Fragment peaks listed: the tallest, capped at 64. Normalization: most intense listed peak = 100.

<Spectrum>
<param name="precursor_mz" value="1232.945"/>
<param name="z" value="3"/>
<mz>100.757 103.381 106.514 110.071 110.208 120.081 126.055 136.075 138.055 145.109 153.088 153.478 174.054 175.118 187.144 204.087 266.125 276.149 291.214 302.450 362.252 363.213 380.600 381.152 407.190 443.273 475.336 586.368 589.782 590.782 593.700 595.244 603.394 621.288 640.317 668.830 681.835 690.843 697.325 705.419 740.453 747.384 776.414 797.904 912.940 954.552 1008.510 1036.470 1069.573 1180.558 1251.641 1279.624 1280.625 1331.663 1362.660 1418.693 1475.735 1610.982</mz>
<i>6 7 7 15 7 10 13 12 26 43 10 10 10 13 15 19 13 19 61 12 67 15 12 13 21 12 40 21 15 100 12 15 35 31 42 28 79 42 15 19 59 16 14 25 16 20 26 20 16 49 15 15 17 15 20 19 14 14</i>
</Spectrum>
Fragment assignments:
291.21 → y1 +K(+144.10)
362.25 → y2 +A
475.34 → y3 +I
603.39 → y4 +Q
740.45 → y5 +H
954.55 → y7 +VD
1069.57 → y8 +D
1331.66 → y10 +MM
1418.69 → y11 +S
276.15 → b1 +(+144.10)-M
407.19 → b2 +M
621.29 → b4 +VD
1008.51 → b6 +K(+144.10)D
1180.56 → b8 +GD
590.78 → b8^2+
1279.62 → b9 +V
640.32 → b9^2+
690.84 → b10^2+ +T
747.38 → b11^2+ +I
797.90 → b12^2+ +T
586.37 → y4-NH3
1362.66 → b10-H2O
681.84 → b10-H2O^2+
1475.74 → b11-H2O
266.13 → HQ internal
381.15 → DHQ internal
110.07 → immonium H
145.11 → cleaved tag
1280.63 → b9 M+1
First choice: (+144.10)-MMVDK(+144.10)DGDVTITNDGATILSMMDVDHQIAK(+144.10) (prob. 0.99)
PTMs: an iTRAQ 4-plex tag on the N-terminus, an iTRAQ 4-plex tag on K5 and an iTRAQ 4-plex tag on K30 | Elemental formula: C147[13C]9H262N39[15N]3O52S4 | Monoisotopic mass: 3695.8244 Da | Share of listed intensity explained: 71% | Cleavages seen: 18 of 29 | Taxon: Mus musculus

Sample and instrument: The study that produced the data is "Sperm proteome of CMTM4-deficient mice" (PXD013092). The biological source of the sample is Mus musculus. Sample details: material: sperm; itraq mix: Cmtm4 knockout and wild type. enzyme=trypsin. For these measurements the instrument was Q Exactive.